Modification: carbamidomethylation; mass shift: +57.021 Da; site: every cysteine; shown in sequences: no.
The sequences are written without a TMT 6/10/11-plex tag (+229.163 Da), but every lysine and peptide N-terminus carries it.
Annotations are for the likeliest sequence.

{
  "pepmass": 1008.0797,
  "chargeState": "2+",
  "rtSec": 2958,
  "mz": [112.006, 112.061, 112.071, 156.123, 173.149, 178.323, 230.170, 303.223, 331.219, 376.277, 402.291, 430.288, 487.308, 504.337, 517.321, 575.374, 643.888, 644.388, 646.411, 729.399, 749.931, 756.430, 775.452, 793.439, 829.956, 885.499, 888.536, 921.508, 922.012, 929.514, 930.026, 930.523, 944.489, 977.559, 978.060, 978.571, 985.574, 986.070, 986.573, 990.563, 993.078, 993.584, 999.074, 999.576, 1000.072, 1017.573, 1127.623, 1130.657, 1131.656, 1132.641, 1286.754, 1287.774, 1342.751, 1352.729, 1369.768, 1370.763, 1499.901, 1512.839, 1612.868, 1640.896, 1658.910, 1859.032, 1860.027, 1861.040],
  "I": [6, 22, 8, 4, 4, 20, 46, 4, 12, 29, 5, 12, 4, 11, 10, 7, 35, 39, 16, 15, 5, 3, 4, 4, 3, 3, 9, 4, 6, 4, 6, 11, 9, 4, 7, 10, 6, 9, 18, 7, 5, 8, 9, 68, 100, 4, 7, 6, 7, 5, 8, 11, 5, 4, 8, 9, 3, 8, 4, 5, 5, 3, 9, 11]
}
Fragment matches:
- y1 +K, 376.277
- y2 +Q, 504.337
- y3 +A, 575.374
- y4 +A, 646.411
- y5 +E, 775.452
- y6 +L, 888.536
- y7 +E, 1017.573
- y8 +L, 1130.657
- y9 +R, 1286.754
- y9^2+, 643.888
- y11^2+ +PD, 749.931
- y12^2+ +S, 793.439
- b1 +T, 331.219
- b2 +V, 430.288
- b3 +S, 517.321
- b5 +PD, 729.399
- b6 +R, 885.499
- b8 +LE, 1127.623
- b10 +LE, 1369.768
- b12^2+ +AA, 756.430
- y2-NH3, 487.308
- b10-NH3, 1352.729
- a1, 303.223
- a2, 402.291
- prec-H2O^2+, 999.074
- prec-NH3^2+, 999.576
- tag ion, 230.170
- y9^2+ isotope, 644.388
- prec-NH3^2+ isotope, 1000.072
- y8 isotope, 1131.656
- b10 isotope, 1370.763
Peptide call: TVSPDRLELEAAQK
Posterior probability: 0.99
Other candidates: none close
Mods: only the fixed ones | Elemental formula: C82[13C]8H153N21[15N]2O28 | Calculated monoisotopic mass: 2014.1464 Da | Mass error: -0.8 ppm | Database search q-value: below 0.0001 | Protein's organism: Homo sapiens | Observed mass: 2014.145 Da | Residues the ladder does not order: P4-D5

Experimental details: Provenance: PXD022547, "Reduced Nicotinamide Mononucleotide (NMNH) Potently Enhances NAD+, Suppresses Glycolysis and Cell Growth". In terms of species, the sample is from Homo sapiens. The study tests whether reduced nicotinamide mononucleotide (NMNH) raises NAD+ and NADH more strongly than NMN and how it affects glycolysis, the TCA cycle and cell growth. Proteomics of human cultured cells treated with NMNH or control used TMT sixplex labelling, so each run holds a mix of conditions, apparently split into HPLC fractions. The sample: material: cultured cells. The protease used was trypsin. Run on Orbitrap Fusion Lumos, fragmented with HCD.